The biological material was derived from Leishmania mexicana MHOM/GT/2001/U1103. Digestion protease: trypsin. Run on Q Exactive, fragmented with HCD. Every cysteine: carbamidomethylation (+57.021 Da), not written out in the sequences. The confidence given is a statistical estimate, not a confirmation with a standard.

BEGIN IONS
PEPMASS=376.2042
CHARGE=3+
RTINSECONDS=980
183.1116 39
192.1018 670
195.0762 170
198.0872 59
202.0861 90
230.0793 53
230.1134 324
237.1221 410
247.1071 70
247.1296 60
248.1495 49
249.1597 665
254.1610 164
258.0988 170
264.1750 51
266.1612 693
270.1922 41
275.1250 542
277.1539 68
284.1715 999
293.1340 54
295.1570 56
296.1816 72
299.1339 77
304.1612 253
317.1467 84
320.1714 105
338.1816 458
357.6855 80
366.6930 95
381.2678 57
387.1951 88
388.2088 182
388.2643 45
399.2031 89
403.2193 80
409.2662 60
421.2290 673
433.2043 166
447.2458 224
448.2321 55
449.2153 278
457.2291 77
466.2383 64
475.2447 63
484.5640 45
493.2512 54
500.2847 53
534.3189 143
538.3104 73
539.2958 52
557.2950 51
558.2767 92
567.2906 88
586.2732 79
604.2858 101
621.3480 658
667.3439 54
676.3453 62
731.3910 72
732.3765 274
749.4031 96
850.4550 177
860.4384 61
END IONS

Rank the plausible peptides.
LYTQSLHHK
Match confidence: 0.99

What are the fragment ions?
y2 (284.1715) | y2-H2O (266.1612) | y3 (421.2290) | a2 (249.1597) | y5 (621.3480) | SLH internal (338.1816) | y6-NH3 (732.3765) | LHH internal (388.2088) | y7 (850.4550) | y4 (534.3189) | SLH-H2O internal (320.1714) | y6 (749.4031) | y6-NH3++ (366.6930) | TQS internal (317.1467) | y3-H2O (403.2193) | TQS-H2O internal (299.1339) | y6-H2O (731.3910) | b2 (277.1539) | QSLH internal (466.2383)

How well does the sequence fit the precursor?
That is an error of -2.1 ppm, since the calculated m/z is 376.2050.

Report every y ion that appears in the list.
y2, y3, y4, y5, y6 and y7.